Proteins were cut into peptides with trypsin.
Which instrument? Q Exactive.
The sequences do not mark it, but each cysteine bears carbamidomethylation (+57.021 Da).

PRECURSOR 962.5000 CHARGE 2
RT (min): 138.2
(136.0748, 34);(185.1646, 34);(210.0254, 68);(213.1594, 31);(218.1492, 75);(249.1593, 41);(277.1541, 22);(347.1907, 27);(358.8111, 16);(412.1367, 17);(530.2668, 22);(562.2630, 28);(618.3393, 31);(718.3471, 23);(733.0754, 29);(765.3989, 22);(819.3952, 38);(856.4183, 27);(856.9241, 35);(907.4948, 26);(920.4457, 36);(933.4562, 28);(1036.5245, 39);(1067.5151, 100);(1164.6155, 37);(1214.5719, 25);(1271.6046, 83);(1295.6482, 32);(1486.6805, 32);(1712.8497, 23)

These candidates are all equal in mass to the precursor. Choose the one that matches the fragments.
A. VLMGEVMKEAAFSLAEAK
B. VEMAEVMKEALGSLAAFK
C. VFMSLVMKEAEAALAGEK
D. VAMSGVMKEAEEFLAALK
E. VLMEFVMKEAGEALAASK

Choose A, VLMGEVMKEAAFSLAEAK. In terms of matched b and y ions, the counts are 11 for A, 0 for B, 0 for C, 1 for D and 3 for E.

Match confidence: 0.99
Marked peaks: a2 at 185.1646, b2 at 213.1594, y2 at 218.1492, y3 at 347.1907, b5 at 530.2668, y6 at 618.3393, y7 at 765.3989, y16²⁺ at 856.4183, y16²⁺ M+1 at 856.9241, y9 at 907.4948, y10 at 1036.5245, y11 at 1164.6155, y12 at 1295.6482
Another precursor seems to contribute: IYYNTGFFTTGVDNWK/2 at m/z 963.46, with b2 at 277.1541, y4 at 562.2630, y6 at 718.3471, y7 at 819.3952, y8 at 920.4457, y9 at 1067.5151, y10 at 1214.5719, y11 at 1271.6046, y13 at 1486.6805